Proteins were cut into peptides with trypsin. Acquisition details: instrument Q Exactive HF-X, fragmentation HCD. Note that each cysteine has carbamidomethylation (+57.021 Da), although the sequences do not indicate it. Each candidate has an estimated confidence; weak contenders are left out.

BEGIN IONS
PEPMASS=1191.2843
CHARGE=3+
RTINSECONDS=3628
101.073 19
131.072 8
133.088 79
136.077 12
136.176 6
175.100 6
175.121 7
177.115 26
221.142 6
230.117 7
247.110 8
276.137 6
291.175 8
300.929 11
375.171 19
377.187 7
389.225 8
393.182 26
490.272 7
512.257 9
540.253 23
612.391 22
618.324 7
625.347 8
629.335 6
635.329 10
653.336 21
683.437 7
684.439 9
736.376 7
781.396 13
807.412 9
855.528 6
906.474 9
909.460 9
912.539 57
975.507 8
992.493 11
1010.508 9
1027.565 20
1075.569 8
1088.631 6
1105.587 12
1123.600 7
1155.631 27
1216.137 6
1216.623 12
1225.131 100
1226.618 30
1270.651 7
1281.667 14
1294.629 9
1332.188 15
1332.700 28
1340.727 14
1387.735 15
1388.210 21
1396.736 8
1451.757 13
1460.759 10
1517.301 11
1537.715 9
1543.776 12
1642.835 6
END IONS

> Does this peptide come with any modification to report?
Yes, it bears deamidation on N24.

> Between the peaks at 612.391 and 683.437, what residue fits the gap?
Observed 71.046, residue mass 71.037, matched to alanine (A).

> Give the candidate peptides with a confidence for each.
YTQFLQQTIPSDLSGLHVCLDGAN(+0.98)GATAPLLNR 0.99

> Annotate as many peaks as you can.
101.073 is Imm-Q, 136.077 is Imm-Y, 175.121 is y1, 230.117 is int(TQ), 247.110 is b2-H2O, 276.137 is int(QF), 375.171 is b3-H2O, 377.187 is int(TQF), 389.225 is int(QFL), 393.182 is b3, 490.272 is int(TQFL), 512.257 is a4, 540.253 is b4, 612.391 is y5, 625.347 is a5, 635.329 is b5-H2O, 653.336 is b5, 683.437 is y6, 781.396 is b6, 855.528 is y8, 909.460 is b7, 912.539 is y9, 975.507 is y19²⁺, 992.493 is b8-H2O, 1010.508 is b8, 1027.565 is y10, 1075.569 is y21²⁺, 1105.587 is b9-H2O, 1123.600 is b9, 1155.631 is y12, 1216.137 is y24-H2O²⁺, 1216.623 is y24-NH3²⁺, 1225.131 is y24²⁺, 1270.651 is y13, 1281.667 is y25²⁺, 1332.188 is y26²⁺, 1332.700 is y26²⁺ iso1, 1451.757 is y28-NH3²⁺, 1543.776 is y15, 1642.835 is y16

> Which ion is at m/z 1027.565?
mz=1027.565; ion=y10; description=the last 10 residues (NGATAPLLNR), charge 1+

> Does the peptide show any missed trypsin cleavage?
No, none.

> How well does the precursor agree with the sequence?
Theory gives m/z 1191.2665; the error is then +14.9 ppm.